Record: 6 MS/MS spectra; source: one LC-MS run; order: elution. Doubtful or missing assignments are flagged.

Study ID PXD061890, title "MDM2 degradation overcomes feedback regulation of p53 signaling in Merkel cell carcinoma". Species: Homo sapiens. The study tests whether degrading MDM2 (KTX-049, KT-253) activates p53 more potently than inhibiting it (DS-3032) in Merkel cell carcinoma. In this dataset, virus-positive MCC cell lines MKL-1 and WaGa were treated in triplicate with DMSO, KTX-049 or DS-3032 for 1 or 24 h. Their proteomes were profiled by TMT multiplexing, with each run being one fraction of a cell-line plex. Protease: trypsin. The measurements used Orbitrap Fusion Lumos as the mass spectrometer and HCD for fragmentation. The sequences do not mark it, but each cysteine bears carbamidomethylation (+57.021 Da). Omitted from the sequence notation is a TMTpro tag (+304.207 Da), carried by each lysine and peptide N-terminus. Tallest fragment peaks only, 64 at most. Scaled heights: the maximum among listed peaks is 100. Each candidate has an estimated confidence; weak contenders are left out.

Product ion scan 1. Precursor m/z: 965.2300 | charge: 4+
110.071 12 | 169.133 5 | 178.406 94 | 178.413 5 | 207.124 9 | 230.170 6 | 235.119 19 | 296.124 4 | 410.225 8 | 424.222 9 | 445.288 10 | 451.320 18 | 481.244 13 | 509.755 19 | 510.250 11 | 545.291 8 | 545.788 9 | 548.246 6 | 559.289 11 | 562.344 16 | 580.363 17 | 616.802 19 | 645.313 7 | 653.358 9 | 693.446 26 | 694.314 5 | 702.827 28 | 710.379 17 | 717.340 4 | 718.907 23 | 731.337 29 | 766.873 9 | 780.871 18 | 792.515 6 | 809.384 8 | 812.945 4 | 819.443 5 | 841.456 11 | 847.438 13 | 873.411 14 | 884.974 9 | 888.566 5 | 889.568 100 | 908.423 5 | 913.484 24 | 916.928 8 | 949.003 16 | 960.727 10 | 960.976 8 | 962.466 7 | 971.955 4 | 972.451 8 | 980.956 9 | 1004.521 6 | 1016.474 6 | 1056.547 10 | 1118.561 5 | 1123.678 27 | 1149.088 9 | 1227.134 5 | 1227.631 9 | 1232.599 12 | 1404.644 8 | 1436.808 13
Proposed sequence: GSGFGHNGVDGN(+0.98)GVGQSQAGSGSTPSEPHPVLEK selected as M+1 (0.90)
Theoretical neutral mass: 3855.8909 Da
Intensity explained: 80%
Taxon: Homo sapiens
Residues the ladder does not order: G1-F4, S23-T24, P25-E27, P28-H29
Explained peaks:
110.071: immonium H
207.124: internal-PH-CO
235.119: internal-PH
424.222: b6 2+
445.288: y5 2+
451.320: y1
481.244: b7 2+
509.755: b8 2+
548.246: internal-PSEPH
559.289: b9 2+
562.344: y7 2+
580.363: y2
616.802: b10 2+
645.313: b11 2+
653.358: b4
693.446: y3
694.314: b12-NH3 2+
702.827: b12 2+
710.379: b5
718.907: y10 2+
731.337: b13 2+
780.871: b14 2+
792.515: y4
809.384: b15 2+
812.945: y12 2+
819.443: a6
841.456: y13 2+
847.438: b6
873.411: b16 2+
884.974: y14 2+
889.568: y5
908.423: b17-NH3 2+
913.484: y15 2+
916.928: b17 2+
949.003: y16 2+
960.727: p-NH3 4+
960.976: p-NH3 4+ 13C
971.955: b18-H2O 2+
972.451: b18-NH3 2+
980.956: b18 2+
1004.521: y17-NH3 2+
1016.474: b19 2+
1056.547: y18 2+
1123.678: y7
1149.088: y20 2+
1227.134: y22 2+
1227.631: y22 2+ 13C
1232.599: b10
1404.644: b12
1436.808: y10

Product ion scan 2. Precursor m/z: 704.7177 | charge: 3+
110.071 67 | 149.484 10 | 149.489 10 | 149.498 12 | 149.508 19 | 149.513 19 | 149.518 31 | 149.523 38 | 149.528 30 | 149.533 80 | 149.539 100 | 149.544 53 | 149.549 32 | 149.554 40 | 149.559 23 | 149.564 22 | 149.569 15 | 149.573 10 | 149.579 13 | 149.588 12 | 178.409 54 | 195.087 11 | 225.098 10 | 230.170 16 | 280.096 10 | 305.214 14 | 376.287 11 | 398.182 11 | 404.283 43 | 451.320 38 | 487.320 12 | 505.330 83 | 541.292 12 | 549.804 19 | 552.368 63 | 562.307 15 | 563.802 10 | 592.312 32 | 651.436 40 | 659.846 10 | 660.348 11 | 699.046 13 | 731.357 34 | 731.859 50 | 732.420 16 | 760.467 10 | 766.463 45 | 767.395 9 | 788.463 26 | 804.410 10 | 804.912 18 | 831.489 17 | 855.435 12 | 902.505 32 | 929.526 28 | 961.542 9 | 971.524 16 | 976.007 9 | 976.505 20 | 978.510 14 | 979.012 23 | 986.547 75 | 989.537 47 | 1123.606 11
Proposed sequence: VTPWNSHGYDVTK (0.99)
Theoretical neutral mass: 2111.1297 Da
Intensity explained: 52%
Taxon: Homo sapiens
Cleavage: one end was not made by the enzyme
Residues the ladder does not order: P3-W4
Explained peaks:
110.071: immonium H
195.087: internal-HG
225.098: internal-SH
305.214: tag ion
376.287: a1
398.182: internal-PWN
404.283: b1
451.320: y1
487.320: b2-H2O
505.330: b2
552.368: y2
562.307: y7 2+
563.802: b7 2+
592.312: b8 2+
651.436: y3
699.046: p-NH3 3+
731.357: b10 2+
731.859: b10 2+ 13C
760.467: a4
766.463: y4
788.463: b4
804.410: y11 2+
804.912: y11 2+ 13C
902.505: b5
929.526: y5
961.542: a6
971.524: b6-H2O
986.547: y6
989.537: b6
1123.606: y7

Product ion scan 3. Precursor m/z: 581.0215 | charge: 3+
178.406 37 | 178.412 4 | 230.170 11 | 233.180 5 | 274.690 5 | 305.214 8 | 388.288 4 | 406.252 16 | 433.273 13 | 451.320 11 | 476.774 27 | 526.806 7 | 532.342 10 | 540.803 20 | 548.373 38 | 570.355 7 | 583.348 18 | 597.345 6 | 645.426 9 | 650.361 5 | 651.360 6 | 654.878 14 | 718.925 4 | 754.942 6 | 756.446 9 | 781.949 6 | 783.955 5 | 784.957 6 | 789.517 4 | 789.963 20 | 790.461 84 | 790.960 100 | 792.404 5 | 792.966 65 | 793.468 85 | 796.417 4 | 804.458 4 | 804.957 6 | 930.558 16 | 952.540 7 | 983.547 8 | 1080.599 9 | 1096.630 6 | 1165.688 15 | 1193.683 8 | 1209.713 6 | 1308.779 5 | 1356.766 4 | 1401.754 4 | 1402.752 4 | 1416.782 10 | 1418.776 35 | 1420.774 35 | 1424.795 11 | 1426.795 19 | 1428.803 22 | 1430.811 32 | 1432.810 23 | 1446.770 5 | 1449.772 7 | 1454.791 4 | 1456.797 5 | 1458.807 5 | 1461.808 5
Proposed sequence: QVLLGDQIPK and a sodium ion in place of a proton (+21.982 Da), position not fixed by the fragments (0.40)
Explained peaks:
274.690: y2 2+
305.214: tag ion
433.273: b1
451.320: y1
532.342: b2
548.373: y2
645.426: b3
789.517: y4
952.540: b6
983.547: y6
1080.599: b7
1096.630: y7
1165.688: a8
1193.683: b8
1209.713: y8
1308.779: y9

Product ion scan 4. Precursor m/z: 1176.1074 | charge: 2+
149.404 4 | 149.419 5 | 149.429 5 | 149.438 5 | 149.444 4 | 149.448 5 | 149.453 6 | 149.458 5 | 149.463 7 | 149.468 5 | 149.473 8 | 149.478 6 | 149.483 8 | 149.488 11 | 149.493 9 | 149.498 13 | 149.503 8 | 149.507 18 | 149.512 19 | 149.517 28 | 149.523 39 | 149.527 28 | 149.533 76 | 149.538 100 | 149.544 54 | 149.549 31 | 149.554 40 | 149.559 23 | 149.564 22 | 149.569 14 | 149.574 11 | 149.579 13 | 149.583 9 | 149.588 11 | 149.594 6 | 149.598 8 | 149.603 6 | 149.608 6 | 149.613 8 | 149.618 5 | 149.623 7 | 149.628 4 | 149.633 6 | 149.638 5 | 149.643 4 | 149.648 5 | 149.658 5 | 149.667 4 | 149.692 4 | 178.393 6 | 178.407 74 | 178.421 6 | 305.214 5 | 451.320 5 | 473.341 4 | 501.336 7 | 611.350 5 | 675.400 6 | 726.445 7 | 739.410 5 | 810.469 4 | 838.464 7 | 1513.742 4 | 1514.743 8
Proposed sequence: PVSSYPNTFEWQCK (0.55)
Explained peaks:
305.214: tag ion
451.320: y1
473.341: a2
501.336: b2
611.350: y2
675.400: b4
739.410: y3
810.469: a5
838.464: b5
1513.742: y9
1514.743: y9 13C

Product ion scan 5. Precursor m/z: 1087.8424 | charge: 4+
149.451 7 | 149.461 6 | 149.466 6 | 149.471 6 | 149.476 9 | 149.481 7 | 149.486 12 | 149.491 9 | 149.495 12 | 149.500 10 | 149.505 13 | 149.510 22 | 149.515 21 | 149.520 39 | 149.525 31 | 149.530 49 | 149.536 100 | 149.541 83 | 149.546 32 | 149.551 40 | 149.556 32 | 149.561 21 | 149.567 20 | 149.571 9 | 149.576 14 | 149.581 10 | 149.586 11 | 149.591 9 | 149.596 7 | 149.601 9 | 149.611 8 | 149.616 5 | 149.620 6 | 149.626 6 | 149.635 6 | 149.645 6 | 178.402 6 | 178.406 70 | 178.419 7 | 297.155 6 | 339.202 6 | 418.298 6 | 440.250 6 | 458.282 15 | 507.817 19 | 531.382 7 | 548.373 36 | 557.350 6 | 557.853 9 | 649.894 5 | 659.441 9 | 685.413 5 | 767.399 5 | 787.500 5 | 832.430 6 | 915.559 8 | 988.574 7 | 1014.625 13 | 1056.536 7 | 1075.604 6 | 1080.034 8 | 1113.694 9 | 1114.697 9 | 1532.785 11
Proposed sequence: LIQQQVVTTASAPLQTPGAPNPAQVPASSDSPSQQPK selected as M+1 (0.85)
Theoretical neutral mass: 4346.3367 Da
Intensity explained: 13%
Taxon: Homo sapiens
Residues the ladder does not order: T8-V25, P26-D30, P32-Q35, P36-K37
Explained peaks:
418.298: b1
531.382: b2
548.373: y2
659.441: b3
787.500: b4
915.559: b5
988.574: y6
1014.625: b6
1075.604: y7
1113.694: b7
1114.697: b7 13C
1532.785: y12

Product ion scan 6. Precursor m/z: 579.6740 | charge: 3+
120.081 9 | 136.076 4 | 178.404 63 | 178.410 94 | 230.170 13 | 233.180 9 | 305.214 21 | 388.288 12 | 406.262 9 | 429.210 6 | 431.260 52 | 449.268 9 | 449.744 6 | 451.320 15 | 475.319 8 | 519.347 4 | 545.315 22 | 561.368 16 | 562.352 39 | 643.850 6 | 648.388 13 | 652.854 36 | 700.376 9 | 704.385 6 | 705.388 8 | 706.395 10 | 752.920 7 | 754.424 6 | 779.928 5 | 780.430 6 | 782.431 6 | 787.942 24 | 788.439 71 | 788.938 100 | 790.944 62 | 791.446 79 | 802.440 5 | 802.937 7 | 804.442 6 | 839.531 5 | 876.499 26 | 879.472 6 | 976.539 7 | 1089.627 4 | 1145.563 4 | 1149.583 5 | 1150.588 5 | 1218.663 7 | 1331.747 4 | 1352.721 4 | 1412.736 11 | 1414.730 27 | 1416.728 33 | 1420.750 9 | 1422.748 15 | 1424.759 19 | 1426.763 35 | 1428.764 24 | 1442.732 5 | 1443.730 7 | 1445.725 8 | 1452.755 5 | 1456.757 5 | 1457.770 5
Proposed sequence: TIEIDFLQK with a sodium ion in place of a proton (+21.982 Da) (unlocalised) (0.40)
Explained peaks:
120.081: immonium F
305.214: tag ion
406.262: b1
451.320: y1
519.347: b2
545.315: y6 2+
561.368: y2-H2O
562.352: y2-NH3
648.388: b3
839.531: y4
976.539: y5
1089.627: y6
1218.663: y7
1331.747: y8